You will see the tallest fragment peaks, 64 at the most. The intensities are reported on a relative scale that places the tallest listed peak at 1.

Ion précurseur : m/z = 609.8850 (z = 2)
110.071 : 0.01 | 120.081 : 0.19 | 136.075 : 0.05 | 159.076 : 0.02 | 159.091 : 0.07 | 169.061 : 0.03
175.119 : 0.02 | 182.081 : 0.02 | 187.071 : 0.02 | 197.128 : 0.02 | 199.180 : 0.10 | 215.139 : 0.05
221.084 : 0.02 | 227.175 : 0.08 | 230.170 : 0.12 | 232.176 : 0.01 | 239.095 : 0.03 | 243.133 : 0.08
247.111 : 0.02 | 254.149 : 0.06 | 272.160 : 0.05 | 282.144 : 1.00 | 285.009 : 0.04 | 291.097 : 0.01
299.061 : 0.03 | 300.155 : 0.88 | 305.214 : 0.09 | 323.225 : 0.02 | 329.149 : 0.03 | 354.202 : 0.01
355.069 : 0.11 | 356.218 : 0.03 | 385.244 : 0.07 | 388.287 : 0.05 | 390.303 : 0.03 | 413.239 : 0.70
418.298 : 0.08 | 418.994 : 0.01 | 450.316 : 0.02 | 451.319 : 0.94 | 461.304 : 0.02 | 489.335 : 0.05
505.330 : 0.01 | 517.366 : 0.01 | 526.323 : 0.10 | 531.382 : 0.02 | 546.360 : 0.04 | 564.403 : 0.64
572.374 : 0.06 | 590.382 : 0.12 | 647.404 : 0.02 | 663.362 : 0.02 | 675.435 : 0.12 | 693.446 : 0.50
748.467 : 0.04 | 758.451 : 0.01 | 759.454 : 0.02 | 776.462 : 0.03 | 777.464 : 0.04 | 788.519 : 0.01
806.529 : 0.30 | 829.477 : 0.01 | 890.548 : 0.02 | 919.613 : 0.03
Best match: LDALLLEK(+304.21)
Match probability: 65%
Other possibilities: LDALLELK(+304.21) 20%
Two adjacent residues could be the other way round.
Neutral mass: 1217.755 Da
Peak identities for the leading candidate: 159.076 is DA-CO internal, 187.071 is DA internal, 199.180 is LL-CO internal, 215.139 is LE-CO internal, 227.175 is LL internal, 243.133 is LE internal, 272.160 is a3, 282.144 is b3-H2O, 300.155 is b3, 305.214 is cleaved tag, 356.218 is LLE internal, 385.244 is a4, 413.239 is b4, 451.319 is y1, 526.323 is b5, 675.435 is y3-H2O, 693.446 is y3, 788.519 is y4-H2O, 806.529 is y4, 919.613 is y5

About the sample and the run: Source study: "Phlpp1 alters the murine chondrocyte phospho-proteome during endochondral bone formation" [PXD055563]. The sample analysed here came from Mus musculus. The sample: material: chondrocytes; extract: total protein (unenriched); fraction: 02. The proteins underwent trypsin digestion. Run on Orbitrap Fusion Lumos.